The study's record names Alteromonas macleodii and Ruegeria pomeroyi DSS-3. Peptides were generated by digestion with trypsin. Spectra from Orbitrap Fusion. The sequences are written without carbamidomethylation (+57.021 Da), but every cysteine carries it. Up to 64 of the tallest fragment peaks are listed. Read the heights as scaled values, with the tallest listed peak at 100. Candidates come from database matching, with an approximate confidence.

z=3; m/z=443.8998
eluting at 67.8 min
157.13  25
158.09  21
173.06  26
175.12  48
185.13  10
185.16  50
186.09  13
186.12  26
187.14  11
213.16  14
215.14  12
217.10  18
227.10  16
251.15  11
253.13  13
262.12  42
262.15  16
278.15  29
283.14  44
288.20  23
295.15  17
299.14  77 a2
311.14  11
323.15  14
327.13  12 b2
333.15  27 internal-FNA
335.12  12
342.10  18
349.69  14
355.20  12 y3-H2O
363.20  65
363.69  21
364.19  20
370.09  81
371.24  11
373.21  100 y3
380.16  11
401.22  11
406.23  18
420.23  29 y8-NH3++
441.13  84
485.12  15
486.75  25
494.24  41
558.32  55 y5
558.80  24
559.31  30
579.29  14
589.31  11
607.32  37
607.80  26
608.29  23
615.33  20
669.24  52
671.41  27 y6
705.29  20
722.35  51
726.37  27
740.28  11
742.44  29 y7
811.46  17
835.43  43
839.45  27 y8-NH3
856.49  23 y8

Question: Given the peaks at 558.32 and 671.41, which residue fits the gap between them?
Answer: The distance between the peaks is 113.09, which fits the residue mass of leucine or isoleucine (L/I), 113.08.

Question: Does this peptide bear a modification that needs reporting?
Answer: Nope.

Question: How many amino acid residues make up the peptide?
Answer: Residue count: 11.

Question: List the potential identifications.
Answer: YYFNAIGKPEK (confidence 99%)

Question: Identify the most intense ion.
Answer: The ion y3 gives the peak at m/z 373.21; it corresponds to the last 3 residues (PEK), charge 1+.